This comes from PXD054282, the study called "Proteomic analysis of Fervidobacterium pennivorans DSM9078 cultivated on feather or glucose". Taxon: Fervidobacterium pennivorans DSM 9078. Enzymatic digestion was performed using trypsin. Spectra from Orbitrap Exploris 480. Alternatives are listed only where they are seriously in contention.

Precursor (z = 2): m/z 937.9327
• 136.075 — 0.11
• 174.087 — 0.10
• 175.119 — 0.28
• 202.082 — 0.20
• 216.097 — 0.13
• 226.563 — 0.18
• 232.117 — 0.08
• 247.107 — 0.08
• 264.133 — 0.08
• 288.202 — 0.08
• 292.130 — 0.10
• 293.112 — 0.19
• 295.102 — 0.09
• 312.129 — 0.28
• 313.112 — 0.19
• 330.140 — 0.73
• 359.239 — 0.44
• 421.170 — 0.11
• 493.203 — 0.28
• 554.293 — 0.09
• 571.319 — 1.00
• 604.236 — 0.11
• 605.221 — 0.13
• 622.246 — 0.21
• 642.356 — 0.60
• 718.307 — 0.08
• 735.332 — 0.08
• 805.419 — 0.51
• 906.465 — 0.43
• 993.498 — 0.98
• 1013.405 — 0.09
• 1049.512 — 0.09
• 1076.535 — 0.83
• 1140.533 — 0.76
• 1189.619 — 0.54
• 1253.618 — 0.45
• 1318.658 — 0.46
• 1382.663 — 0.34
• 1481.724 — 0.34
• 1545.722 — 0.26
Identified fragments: 175.119 [y1] | 288.202 [y2] | 359.239 [y3] | 571.319 [y5] | 642.356 [y6] | 805.419 [y7] | 906.465 [y8] | 993.498 [y9] | 1140.533 [y10] | 1253.618 [y11] | 1382.663 [y12] | 1545.722 [y13] | 202.082 [b2] | 330.140 [b3] | 493.203 [b4] | 622.246 [b5] | 735.332 [b6] | 554.293 [y5-NH3] | 1076.535 [y10-CH4SO] | 1189.619 [y11-CH4SO] | 1318.658 [y12-CH4SO] | 1481.724 [y13-CH4SO] | 312.129 [b3-H2O] | 313.112 [b3-NH3] | 604.236 [b5-H2O] | 605.221 [b5-NH3] | 718.307 [b6-NH3] | 174.087 [a2] | 216.097 [int. SQ] | 264.133 [int. QY-CO] | 292.130 [int. QY] | 293.112 [int. YE] | 421.170 [int. QYE] | 136.075 [imm(Y)]
Potential peptides:
- NSQYEIM[Oxidation]STYAPDALR: 99%
Mods: oxidation on M7 | Chemical formula: C80H123N21O29S | Bonds covered: 13 of 15 | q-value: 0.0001 | Protein match: ABC-type dipeptide/oligopeptide/nickel transport system, permease component (Ferpe_1460, H9UDD6) | Protein's organism: Fervidobacterium pennivorans | Neutral mass: 1873.851 Da | Stretches of unproven order: N1-S2, P12-D13